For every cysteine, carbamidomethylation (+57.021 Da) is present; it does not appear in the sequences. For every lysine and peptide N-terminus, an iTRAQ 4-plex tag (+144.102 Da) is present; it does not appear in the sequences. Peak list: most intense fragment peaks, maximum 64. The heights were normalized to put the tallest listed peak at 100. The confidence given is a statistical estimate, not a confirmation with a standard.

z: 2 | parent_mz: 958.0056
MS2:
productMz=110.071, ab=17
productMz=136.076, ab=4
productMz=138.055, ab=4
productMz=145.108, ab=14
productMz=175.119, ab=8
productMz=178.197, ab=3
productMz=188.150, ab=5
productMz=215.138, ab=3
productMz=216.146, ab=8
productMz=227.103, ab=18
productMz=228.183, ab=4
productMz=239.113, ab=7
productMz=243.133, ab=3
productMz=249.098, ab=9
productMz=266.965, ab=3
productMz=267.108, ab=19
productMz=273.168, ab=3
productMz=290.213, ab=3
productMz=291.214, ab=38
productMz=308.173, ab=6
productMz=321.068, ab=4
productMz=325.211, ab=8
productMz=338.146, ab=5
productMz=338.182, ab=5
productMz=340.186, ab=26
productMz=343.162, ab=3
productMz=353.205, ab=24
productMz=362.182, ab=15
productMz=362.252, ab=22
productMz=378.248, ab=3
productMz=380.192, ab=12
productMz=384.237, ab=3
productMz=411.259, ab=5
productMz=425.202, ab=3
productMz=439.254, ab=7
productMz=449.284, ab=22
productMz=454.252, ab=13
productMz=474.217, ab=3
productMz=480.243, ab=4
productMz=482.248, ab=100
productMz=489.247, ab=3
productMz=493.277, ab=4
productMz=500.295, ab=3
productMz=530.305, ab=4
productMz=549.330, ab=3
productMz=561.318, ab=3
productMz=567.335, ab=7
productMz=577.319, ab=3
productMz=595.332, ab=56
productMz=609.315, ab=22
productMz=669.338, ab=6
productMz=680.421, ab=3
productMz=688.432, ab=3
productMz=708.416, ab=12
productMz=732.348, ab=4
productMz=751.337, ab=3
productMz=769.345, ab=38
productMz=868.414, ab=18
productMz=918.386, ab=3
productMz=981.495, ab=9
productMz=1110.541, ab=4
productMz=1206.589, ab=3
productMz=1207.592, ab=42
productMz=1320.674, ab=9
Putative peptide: AHEILPELVCCSAK (99%)
Mods: only the fixed ones
Calculated monoisotopic mass: 1913.9947 Da
Error: +1.0 ppm
Measured neutral mass: 1913.997 Da
Order taken from the database: none
Peaks accounted for:
- 482.248: b3
- 595.332: b4
- 1207.592: y9
- 291.214: y1
- 769.345: y5
- 340.186: int. LPE
- 353.205: b2
- 609.315: y4
- 362.252: y2
- 449.284: y3
- 267.108: int. HE
- 868.414: y6
- 227.103: int. PE
- 110.071: H immonium
- 362.182: int. HEI-H2O
- 145.108: cleaved tag
- 454.252: a3
- 380.192: int. HEI
- 708.416: b5
- 249.098: int. HE-H2O
- 981.495: y7
- 1320.674: y10
- 325.211: a2
- 216.146: b1
- 439.254: int. PELV
- 239.113: int. HE-CO
- 567.335: a4
- 188.150: a1
- 1110.541: y8
- 321.068: int. CC
- 493.277: int. HEIL
- 243.133: int. EI
- 680.421: a5
- 577.319: b4-H2O
- 751.337: y5-H2O
- 215.138: int. EI-CO

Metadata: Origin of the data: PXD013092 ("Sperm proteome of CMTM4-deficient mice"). The sample was sourced from Mus musculus. Recorded for this sample: material: sperm; itraq mix: Cmtm4 knockout and wild type. Peptides were generated by digestion with trypsin. Tandem mass spectra were obtained on Q Exactive.